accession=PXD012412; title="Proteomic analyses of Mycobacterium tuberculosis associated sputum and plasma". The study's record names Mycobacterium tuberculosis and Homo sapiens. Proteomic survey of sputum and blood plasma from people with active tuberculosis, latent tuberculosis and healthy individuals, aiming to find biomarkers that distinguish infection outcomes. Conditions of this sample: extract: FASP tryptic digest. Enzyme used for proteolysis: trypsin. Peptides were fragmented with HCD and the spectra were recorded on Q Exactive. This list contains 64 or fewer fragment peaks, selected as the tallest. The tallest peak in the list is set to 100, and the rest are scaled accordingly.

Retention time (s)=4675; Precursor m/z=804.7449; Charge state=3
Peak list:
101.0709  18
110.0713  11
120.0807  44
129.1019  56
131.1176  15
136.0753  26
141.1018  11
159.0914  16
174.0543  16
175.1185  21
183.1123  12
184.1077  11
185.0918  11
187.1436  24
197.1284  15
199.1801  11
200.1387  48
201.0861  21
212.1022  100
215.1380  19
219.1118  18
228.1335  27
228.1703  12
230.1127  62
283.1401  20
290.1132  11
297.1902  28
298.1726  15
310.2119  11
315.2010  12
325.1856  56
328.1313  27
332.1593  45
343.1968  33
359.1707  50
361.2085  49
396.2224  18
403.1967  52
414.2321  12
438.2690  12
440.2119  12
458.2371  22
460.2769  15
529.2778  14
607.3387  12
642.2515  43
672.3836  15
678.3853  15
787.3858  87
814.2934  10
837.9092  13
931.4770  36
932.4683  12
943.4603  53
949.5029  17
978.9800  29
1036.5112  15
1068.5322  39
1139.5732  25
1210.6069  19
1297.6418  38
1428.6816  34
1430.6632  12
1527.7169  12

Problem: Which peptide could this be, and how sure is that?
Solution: GATLIAPNFVMSAAHC(+57.02)VANVNVR
Conf.: 99%

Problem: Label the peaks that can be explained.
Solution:
m/z 212.1022: b3-H2O
m/z 230.1127: b3
m/z 325.1856: b4-H2O
m/z 943.4603: y17^2
m/z 359.1707: internal PNF
m/z 120.0807: Imm-F
m/z 1068.5322: y9
m/z 1297.6418: y12
m/z 931.4770: y8
m/z 1428.6816: y13
m/z 343.1968: b4
m/z 978.9800: y18^2
m/z 1139.5732: y10
m/z 458.2371: internal PNFV
m/z 175.1185: y1
m/z 283.1401: internal APN
m/z 1210.6069: y11
m/z 101.0709: a2
m/z 396.2224: internal IAPN
m/z 672.3836: y6
m/z 837.9092: y15^2
m/z 438.2690: b5-H2O
m/z 315.2010: a4
m/z 110.0713: Imm-H

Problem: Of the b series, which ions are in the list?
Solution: b3 and b4.

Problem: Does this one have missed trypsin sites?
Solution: None present.